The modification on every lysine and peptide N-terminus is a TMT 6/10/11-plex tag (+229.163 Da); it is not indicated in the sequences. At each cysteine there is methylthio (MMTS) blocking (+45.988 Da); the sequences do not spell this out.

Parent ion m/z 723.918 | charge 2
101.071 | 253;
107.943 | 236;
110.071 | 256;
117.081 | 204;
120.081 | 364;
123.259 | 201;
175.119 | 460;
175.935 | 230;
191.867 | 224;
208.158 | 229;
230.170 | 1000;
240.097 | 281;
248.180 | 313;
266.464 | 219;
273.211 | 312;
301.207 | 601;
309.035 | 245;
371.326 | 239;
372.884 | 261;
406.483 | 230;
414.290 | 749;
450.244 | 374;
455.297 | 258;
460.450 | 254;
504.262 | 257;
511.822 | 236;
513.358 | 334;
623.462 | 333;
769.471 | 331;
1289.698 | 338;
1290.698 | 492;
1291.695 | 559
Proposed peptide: ALVQQVEQFR, probability 99%
PTMs: only the fixed ones; Elemental formula: C62[13C]4H108N17[15N]O18; Calculated mass: 1445.8194 Da; Matched intensity: 44%; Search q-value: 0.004; From protein: Apolipoprotein A-IV (APOA4, B7NZM0); Position in protein: 317-326; Protein's organism: Oryctolagus cuniculus; Measured neutral mass: 1445.821 Da
What each peak is:
101.071 | 253 <Imm-Q>;
107.943 | 236 <unknown>;
110.071 | 256 <unknown>;
117.081 | 204 <unknown>;
120.081 | 364 <Imm-F>;
123.259 | 201 <unknown>;
175.119 | 460 <y(1)+>;
175.935 | 230 <unknown>;
191.867 | 224 <unknown>;
208.158 | 229 <unknown>;
230.170 | 1000 <cleaved tag>;
240.097 | 281 <unknown>;
248.180 | 313 <unknown>;
266.464 | 219 <unknown>;
273.211 | 312 <a(1)+>;
301.207 | 601 <b(1)+>;
309.035 | 245 <unknown>;
371.326 | 239 <unknown>;
372.884 | 261 <unknown>;
406.483 | 230 <unknown>;
414.290 | 749 <b(2)+>;
450.244 | 374 <y(3)+>;
455.297 | 258 <unknown>;
460.450 | 254 <unknown>;
504.262 | 257 <unknown>;
511.822 | 236 <unknown>;
513.358 | 334 <b(3)+>;
623.462 | 333 <unknown>;
769.471 | 331 <b(5)+>;
1289.698 | 338 <unknown>;
1290.698 | 492 <unknown>;
1291.695 | 559 <unknown>

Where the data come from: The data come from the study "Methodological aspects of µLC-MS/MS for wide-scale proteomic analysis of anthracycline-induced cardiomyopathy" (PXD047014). The specimen is from Oryctolagus cuniculus. Sample conditions: strain: New Zealand White; material: left ventricular myocardium; tmt channels: daunorubicin-treated and saline control, 3 animals each. Protease used: trypsin. Instrument: Q Exactive (fragmentation by HCD).